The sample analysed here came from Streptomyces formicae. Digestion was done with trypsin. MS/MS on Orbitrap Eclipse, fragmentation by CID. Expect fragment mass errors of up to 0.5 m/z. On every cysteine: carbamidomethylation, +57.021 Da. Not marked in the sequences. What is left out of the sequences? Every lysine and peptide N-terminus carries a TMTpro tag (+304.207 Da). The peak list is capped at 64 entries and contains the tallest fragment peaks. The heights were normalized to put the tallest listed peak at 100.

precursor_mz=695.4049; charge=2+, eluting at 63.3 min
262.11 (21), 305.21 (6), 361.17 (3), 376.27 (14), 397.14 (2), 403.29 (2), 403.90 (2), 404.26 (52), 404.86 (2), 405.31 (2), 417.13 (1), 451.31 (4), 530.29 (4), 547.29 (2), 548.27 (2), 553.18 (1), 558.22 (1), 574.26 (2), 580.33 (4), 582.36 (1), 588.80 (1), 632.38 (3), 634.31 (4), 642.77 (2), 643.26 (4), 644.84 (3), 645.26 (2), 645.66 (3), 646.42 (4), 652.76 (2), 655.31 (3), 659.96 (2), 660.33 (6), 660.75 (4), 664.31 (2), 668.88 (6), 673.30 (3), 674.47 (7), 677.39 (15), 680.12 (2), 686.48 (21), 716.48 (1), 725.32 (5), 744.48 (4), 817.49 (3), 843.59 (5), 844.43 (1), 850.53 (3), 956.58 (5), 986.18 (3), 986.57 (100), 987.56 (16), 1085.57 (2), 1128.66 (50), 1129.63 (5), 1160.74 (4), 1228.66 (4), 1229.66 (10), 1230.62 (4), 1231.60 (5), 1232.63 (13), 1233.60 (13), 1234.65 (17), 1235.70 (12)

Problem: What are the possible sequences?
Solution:
#1 VPGSVVLGDSR [0.99]

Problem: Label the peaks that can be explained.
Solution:
| m/z | ion |
|---|---|
| 986.57 | y10 |
| 404.26 | b1 |
| 1128.66 | b9 |
| 262.11 | y2 |
| 686.48 | precursor-H2O²⁺ |
| 987.56 | y10 iso1 |
| 376.27 | a1 |
| 1129.63 | b9 iso1 |
| 956.58 | b7 |
| 843.59 | b6 |
| 646.42 | y6 |
| 744.48 | b5 |
| 645.26 | b4 |
| 547.29 | y5 |
| 844.43 | b6 iso1 |
| 417.13 | y4-NH3 |

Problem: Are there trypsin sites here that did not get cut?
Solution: No, none.